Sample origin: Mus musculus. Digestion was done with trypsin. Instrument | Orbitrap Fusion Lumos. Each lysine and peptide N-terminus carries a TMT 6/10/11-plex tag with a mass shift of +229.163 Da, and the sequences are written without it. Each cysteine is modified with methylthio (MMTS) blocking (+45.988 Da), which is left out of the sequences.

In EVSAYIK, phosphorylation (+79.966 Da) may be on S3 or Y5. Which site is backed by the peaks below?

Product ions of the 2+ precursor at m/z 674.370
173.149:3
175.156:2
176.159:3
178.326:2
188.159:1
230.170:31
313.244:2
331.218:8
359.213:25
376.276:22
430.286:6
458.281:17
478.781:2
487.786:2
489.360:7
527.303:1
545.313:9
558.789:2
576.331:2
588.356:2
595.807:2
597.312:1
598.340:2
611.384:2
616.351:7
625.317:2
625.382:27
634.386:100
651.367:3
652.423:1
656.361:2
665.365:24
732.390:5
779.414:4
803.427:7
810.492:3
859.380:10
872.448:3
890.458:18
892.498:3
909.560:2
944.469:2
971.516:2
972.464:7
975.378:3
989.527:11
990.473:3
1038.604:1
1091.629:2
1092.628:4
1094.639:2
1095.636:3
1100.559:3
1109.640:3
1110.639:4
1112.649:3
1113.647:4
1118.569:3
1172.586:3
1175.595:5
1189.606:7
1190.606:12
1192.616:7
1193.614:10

Y5 bears the modification, and the peptide is EVSAY(ph)IK. b3 at 545.313, b4 at 616.351 and y4 at 803.427 can be explained by Y5 but not by S3.

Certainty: 99%
Assignments:
376.276 → y1
489.360 → y2
732.390 → y3
803.427 → y4
890.458 → y5
989.527 → y6
359.213 → b1
458.281 → b2
545.313 → b3
616.351 → b4
859.380 → b5
972.464 → b6
872.448 → y5-18
971.516 → y6-18
527.303 → b3-18
598.340 → b4-18
331.218 → a1
430.286 → a2
588.356 → a4
944.469 → a6
625.382 → parent-98^2+
665.365 → parent-18^2+
230.170 → tag ion